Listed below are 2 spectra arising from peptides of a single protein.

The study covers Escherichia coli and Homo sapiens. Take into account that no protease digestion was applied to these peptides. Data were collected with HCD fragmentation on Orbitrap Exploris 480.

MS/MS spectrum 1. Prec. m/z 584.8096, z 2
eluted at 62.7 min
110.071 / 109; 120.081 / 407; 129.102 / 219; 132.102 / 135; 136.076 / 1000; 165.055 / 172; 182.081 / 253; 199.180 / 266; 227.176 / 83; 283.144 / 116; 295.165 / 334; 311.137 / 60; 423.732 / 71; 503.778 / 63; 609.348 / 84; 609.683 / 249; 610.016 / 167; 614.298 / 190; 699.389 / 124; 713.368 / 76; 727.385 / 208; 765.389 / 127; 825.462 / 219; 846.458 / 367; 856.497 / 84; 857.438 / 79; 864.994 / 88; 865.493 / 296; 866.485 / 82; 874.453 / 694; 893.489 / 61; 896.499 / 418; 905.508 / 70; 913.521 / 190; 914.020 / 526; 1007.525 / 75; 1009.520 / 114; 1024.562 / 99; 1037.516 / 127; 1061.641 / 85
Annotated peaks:
132.10,y(1)
295.17,y(2)
825.46,y(6)
896.50,y(7)
1024.56,y(8)
614.30,b(6)
727.39,b(7)
874.45,b(8)
1037.52,b(9)
1007.53,y(8)-NH3
699.39,a(7)
846.46,a(8)
1009.52,a(9)
283.14,internal FY-CO
311.14,internal FY
120.08,immonium F
136.08,immonium Y
Potential peptides:
1. GSQANRLFYL	high, 99%

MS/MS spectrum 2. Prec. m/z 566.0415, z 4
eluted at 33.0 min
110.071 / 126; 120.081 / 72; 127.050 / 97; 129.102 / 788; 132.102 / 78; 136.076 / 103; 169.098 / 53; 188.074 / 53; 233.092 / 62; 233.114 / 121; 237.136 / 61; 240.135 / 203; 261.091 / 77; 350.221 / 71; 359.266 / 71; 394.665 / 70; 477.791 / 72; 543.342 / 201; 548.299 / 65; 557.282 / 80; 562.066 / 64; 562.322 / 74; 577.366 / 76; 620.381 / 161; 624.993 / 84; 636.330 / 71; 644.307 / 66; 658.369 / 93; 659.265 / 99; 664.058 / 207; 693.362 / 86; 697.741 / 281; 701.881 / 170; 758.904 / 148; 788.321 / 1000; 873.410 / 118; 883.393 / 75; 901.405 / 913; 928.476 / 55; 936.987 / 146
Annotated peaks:
132.10,y(1)
359.27,y(3)
543.34,y(9)(2+)
658.37,y(11)(2+)
701.88,y(12)(2+)
758.90,y(13)(2+)
936.99,y(17)(2+)
624.99,y(17)(3+)
261.09,b(2)
557.28,b(5)
644.31,b(6)
693.36,y(12)-NH3(2+)
928.48,y(17)-NH3(2+)
233.09,a(2)
Potential peptides:
1. MEKPASTNSDDVRDEKVKVL	high, 99%

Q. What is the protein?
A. Glucose-6-phosphate 1-dehydrogenase (G6PD, P11413, Homo sapiens).

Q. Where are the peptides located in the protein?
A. GSQANRLFYL (131-140), MEKPASTNSDDVRDEKVKVL (273-292).

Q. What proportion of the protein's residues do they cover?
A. Covered residues: 30/515 (6%).